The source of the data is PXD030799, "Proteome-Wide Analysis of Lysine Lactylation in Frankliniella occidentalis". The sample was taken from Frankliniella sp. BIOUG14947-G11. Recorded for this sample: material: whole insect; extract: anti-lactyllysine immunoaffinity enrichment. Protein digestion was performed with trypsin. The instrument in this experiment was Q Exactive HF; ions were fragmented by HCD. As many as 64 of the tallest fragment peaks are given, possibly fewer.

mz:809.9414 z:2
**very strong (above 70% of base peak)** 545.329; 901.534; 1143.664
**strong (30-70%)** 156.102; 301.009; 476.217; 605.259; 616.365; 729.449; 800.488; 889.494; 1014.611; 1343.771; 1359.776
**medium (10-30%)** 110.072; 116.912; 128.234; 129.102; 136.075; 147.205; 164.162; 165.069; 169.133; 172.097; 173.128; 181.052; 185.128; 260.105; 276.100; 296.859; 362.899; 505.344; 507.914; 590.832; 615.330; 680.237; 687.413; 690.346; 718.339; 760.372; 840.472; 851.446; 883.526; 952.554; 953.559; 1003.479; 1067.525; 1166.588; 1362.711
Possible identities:
* M[+15.9949]QK[+72.0211]EITALAPSTIK, 90%
PTMs: oxidation on M1 and lactylation on K3
Backbone bonds with an ion: 8 of 13
Neutral mass: 1617.868 Da
Order not shown by the fragments: M1-Q2, P10-K14
Matched peaks: 545.329 -> y5, 901.534 -> y9, 1143.664 -> y11, 616.365 -> y6, 1014.611 -> y10, 476.217 -> b3, 1343.771 -> y12, 605.259 -> b4, 800.488 -> y8, 729.449 -> y7, 276.100 -> b2, 185.128 -> internal AL, 129.102 -> y1-H2O, 718.339 -> b5, 883.526 -> y9-H2O, 690.346 -> a5